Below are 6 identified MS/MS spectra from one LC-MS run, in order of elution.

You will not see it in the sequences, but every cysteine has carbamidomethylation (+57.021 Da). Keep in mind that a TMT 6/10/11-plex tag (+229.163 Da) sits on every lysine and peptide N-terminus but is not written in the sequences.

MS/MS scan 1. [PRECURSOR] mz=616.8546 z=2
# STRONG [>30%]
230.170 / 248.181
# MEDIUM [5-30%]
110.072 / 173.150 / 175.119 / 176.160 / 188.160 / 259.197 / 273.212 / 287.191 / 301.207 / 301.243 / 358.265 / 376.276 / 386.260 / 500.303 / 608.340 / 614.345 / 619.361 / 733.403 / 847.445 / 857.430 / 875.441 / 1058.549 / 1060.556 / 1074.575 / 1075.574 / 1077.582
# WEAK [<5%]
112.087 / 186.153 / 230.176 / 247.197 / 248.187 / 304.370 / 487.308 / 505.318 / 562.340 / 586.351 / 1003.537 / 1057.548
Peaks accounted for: 230.170 (intact tag), 376.276 (y1+), 287.191 (b1+), 358.265 (a2+), 614.345 (b4+), 619.361 (y4+), 386.260 (b2+), 857.430 (b7+), 500.303 (b3+), 608.340 (parent-NH3++), 847.445 (y6+), 259.197 (a1+), 733.403 (y5+), 487.308 (y2-H2O+), 562.340 (y3+), 505.318 (y2+), 586.351 (a4+)
Best match: GVNNGGEK
Reliability: high
Theoretical neutral mass: 1231.6926 Da
Taxon: Homo sapiens
Residues the ladder does not order: none

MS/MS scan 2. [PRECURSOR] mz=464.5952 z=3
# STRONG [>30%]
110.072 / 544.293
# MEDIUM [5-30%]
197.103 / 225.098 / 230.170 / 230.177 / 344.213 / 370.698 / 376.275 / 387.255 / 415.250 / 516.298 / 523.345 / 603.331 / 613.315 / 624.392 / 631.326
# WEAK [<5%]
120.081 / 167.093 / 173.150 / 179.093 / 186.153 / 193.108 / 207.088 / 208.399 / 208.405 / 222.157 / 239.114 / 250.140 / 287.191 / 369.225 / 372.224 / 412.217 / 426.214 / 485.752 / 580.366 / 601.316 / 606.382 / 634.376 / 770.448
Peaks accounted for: 110.072 (imm(H)), 544.293 (b4+), 631.326 (b5+), 523.345 (y2+), 230.170 (intact tag), 624.392 (y3+), 376.275 (y1+), 415.250 (b3+), 603.331 (a5+), 516.298 (a4+), 613.315 (b5-H2O+), 387.255 (a3+), 225.098 (internal-SH), 197.103 (internal-SH-CO), 344.213 (b2+), 372.224 (y4-H2O++), 426.214 (b7-H2O++), 606.382 (y3-H2O+), 287.191 (b1+), 239.114 (internal-HT), 120.081 (imm(F)), 207.088 (internal-SH-H2O)
Best match: GGAESHTFK
Reliability: high
Theoretical neutral mass: 1390.7611 Da
Taxon: Homo sapiens
Residues the ladder does not order: none

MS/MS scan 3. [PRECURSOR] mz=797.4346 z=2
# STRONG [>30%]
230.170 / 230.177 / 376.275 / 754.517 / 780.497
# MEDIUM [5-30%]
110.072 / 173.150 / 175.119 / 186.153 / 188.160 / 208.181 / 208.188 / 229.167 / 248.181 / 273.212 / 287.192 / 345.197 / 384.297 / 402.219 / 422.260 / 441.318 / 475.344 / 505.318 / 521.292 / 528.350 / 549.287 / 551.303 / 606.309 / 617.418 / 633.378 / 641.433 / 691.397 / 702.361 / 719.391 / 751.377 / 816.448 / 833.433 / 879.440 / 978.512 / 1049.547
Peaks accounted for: 230.170 (intact tag), 376.275 (y1+), 345.197 (b1+), 606.309 (b4+), 633.378 (y4+), 521.292 (a3+), 833.433 (b6+), 549.287 (b3+), 719.391 (b5+), 402.219 (b2+), 505.318 (y2+), 691.397 (a5+)
Best match: DGFGLNQGAEK
Reliability: high
Theoretical neutral mass: 1592.8564 Da
Taxon: Homo sapiens
Residues the ladder does not order: G8-A9
Probable second peptide in the scan: GYTAEQVAAVK/2 at m/z 797.97, with 475.344 (y2+), 551.303 (b3+), 617.418 (y4+), 751.377 (b5+), 879.440 (b6+), 978.512 (b7+), 1049.547 (b8+)

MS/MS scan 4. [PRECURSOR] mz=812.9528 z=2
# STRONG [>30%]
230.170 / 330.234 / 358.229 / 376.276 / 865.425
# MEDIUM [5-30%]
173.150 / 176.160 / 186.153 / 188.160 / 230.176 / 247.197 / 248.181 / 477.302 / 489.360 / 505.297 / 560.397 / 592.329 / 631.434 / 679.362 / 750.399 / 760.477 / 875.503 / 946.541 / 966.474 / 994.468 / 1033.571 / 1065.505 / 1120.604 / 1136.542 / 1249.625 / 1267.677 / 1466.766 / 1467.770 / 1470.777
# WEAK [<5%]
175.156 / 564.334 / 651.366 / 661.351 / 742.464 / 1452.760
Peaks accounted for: 230.170 (intact tag), 358.229 (b1+), 376.276 (y1+), 865.425 (b6+), 330.234 (a1+), 994.468 (b7+), 489.360 (y2+), 1065.505 (b8+), 505.297 (b2+), 760.477 (y5+), 631.434 (y4+), 1136.542 (b9+), 592.329 (b3+), 560.397 (y3+), 679.362 (b4+), 1267.677 (y10+), 477.302 (a2+), 1120.604 (y9+), 750.399 (b5+), 875.503 (y6+), 1249.625 (b10+), 1033.571 (y8+), 946.541 (y7+), 966.474 (a7+), 661.351 (b4-H2O+), 564.334 (a3+), 651.366 (a4+), 742.464 (y5-H2O+)
Best match: QFSSADEAALK
Reliability: high
Theoretical neutral mass: 1623.8874 Da
Taxon: Homo sapiens
Residues the ladder does not order: none

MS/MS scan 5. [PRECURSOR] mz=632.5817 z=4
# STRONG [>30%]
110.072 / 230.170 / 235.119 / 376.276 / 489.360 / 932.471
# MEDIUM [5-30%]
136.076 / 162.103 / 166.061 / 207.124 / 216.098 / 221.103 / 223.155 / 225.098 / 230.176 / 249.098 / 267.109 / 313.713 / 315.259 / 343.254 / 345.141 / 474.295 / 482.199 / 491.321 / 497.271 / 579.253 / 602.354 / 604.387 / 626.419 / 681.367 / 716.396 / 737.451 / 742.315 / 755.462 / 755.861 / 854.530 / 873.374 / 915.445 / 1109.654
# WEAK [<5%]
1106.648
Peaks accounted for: 110.072 (imm(H)), 376.276 (y1+), 489.360 (y2+), 932.471 (b6+), 230.170 (intact tag), 235.119 (internal-PH), 343.254 (b1+), 474.295 (b2+), 626.419 (y3+), 136.076 (imm(Y)), 602.354 (b3+), 755.462 (y4+), 313.713 (y3++), 207.124 (internal-PH-CO), 216.098 (internal-NT), 315.259 (a1+), 345.141 (internal-SQE), 716.396 (b4+), 579.253 (internal-PHSQE), 249.098 (internal-EH-H2O), 854.530 (y5+), 742.315 (internal-PHSQEY), 737.451 (y4-H2O+), 225.098 (internal-HS), 915.445 (b6-NH3+), 755.861 (b11++), 681.367 (y9++), 267.109 (internal-EH), 482.199 (internal-HSQE)
Best match: IMQNTDPHSQEYVEHLK
Reliability: high
Theoretical neutral mass: 2526.2943 Da
Residues the ladder does not order: T5-D6, P7-H8, S9-E11

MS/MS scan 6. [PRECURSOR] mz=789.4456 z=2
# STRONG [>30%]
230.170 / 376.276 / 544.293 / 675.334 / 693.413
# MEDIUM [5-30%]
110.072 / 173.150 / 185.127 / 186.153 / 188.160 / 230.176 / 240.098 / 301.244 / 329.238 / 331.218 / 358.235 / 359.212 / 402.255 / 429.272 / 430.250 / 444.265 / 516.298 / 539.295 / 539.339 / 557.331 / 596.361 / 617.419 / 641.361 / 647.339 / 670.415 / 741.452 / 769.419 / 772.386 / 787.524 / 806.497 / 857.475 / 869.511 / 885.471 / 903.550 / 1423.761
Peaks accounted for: 693.413 (y4+), 230.170 (intact tag), 544.293 (b3+), 675.334 (b4+), 376.276 (y1+), 359.212 (b1+), 647.339 (a4+), 430.250 (b2+), 903.550 (y6+), 331.218 (a1+), 516.298 (a3+), 539.339 (y2+), 885.471 (b6+), 772.386 (b5+), 857.475 (a6+), 596.361 (y3+), 806.497 (y5+), 402.255 (a2+)
Best match: EANMPLPGYK
Reliability: high
Theoretical neutral mass: 1576.8689 Da
Taxon: Homo sapiens
Residues the ladder does not order: none

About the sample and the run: The analysed material came from Homo sapiens. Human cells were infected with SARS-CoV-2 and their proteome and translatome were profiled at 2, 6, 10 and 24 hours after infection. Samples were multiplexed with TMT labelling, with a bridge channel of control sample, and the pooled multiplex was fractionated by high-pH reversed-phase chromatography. Conditions of this sample: run type: fraction series; material: cells; fraction: 4. Digestion: trypsin. The measurements used Q Exactive HF as the mass spectrometer and HCD for fragmentation.